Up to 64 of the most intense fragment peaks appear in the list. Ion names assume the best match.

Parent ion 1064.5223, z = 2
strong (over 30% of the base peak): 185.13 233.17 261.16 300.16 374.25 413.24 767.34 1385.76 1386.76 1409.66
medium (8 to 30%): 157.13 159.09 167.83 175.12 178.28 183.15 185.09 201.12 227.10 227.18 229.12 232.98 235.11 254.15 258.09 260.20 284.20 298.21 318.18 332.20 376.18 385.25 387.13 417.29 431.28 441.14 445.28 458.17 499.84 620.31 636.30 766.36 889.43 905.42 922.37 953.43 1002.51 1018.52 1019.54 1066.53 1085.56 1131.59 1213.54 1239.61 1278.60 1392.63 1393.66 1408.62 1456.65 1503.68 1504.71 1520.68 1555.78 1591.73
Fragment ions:
immonium W 159.09
a(2) 233.17
y(2) 260.20
b(2) 261.16
int. LAV 284.20
int. LLA 298.21
b(3) 374.25
a(4) 417.29
b(4) 445.28
y(5) 620.31
y(6) 767.34
y(7)-CH4SO 889.43
y(7) 953.43
y(8)-CH4SO 1002.51
y(8) 1066.53
y(9) 1213.54
y(11)-CH4SO 1392.63
y(11) 1456.65
Best candidate: FLLAVQDQM[+15.9949]LWM[+15.9949]NDMLK (0.75) or FLLAVQDQM[+15.9949]LWMNDM[+15.9949]LK (0.25)
Too few site-determining ions to place the modification firmly.
Observed mass: 2127.030 Da

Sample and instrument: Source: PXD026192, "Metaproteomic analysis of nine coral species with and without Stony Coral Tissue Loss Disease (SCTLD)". The sample: organism: Diploria labyrinthiformis; material: coral nubbin (tissue with skeleton). Proteolysis: trypsin. Data were collected on Orbitrap Fusion Lumos.